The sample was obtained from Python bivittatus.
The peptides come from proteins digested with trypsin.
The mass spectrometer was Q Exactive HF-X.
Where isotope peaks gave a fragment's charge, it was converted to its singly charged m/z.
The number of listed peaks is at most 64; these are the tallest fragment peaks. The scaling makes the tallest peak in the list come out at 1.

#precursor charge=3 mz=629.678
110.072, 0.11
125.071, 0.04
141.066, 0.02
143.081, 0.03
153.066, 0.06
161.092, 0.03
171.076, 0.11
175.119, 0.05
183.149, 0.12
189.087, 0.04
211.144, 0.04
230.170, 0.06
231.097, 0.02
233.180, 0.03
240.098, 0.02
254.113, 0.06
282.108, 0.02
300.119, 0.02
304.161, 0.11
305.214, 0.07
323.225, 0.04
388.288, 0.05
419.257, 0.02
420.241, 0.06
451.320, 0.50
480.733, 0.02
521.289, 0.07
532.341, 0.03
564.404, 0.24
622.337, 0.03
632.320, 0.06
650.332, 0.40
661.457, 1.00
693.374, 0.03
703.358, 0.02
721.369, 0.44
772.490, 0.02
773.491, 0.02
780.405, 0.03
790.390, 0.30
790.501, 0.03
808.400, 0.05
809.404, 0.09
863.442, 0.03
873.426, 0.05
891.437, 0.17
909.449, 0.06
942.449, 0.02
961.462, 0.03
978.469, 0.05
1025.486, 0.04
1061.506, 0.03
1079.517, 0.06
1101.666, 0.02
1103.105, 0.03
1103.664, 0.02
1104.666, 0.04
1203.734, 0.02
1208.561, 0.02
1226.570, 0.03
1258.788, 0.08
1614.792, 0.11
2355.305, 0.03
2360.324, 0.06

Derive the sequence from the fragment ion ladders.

Since the precursor at m/z 629.678 has charge 3+, its neutral mass is 1886.012 Da.

The y-ion series, read from the C-terminus, with a start of 19.018 (water plus a proton):
y1 451.320: +432.302 = K(+304.21)
y2 564.404: +113.084 = L/I
y3 661.457: +97.053 = P
y4 790.501: +129.044 = E
Subtract the last y ion from the whole peptide (MH+): 1096.52 = an unread stretch

b ladder (N-terminus first), start = proton (1.007):
b1 420.241: +419.234 = D with the terminal +304.21
b2 521.289: +101.048 = T
b3 650.332: +129.043 = E
b4 721.369: +71.037 = A
b5 808.400: +87.031 = S
b6 909.449: +101.049 = T
b 1226.570: +317.121 = a gap that fits M + W (order open)
Whole peptide (MH+, less water) minus the last b ion: 642.44 = an unread stretch

Given the precursor mass, the b ion at 909.449 and the y ion at 790.501 break bonds that are 188.08 apart: a gap that fits G + M, or S + T (order open)

These steps get as far as (+304.21)-DTEAST[188.08 Da]EPLK(+304.21), leaving the gaps open. Read L as L or I.

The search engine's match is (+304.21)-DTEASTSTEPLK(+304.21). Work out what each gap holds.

Gap 188.08 -> ST (188.080)
The whole peptide comes to 1886.013 Da, against 1886.012 measured.

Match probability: 99%
Peaks accounted for:
451.32  y(1)
564.40  y(2)
661.46  y(3)
790.50  y(4)
420.24  b(1)
521.29  b(2)
650.33  b(3)
721.37  b(4)
808.40  b(5)
909.45  b(6)
1226.57  b(9)
772.49  y(4)-H2O
632.32  b(3)-H2O
703.36  b(4)-H2O
790.39  b(5)-H2O
891.44  b(6)-H2O
978.47  b(7)-H2O
1079.52  b(8)-H2O
1208.56  b(9)-H2O
622.34  a(3)
693.37  a(4)
780.41  a(5)
161.09  int(ST-CO)
171.08  int(ST-H2O)
183.15  int(PL-CO)
189.09  int(ST)
211.14  int(PL)
231.10  int(TE)
305.21  intact tag